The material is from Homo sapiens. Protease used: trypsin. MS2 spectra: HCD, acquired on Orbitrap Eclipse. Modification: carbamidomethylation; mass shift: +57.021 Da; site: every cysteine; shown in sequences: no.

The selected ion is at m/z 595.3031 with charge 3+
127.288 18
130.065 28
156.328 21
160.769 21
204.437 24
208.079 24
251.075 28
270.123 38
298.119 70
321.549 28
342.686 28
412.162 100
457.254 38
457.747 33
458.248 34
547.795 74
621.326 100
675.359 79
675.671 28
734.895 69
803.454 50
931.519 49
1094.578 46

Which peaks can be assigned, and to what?
298.119: b2-H2O+
412.162: b3-H2O+
457.747: y7-NH3++
458.248: y7-NH3++ M+1
547.795: y8++
621.326: y9++
675.359: y5+
734.895: y11++
803.454: y6+
931.519: y7+
1094.578: y8+

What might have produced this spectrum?
EWNLFYQKQMQLR [confident]

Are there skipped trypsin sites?
1 in total, after K8.

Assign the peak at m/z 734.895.
m/z 734.895 represents y11++, namely the last 11 residues (NLFYQKQMQLR), charge 2+.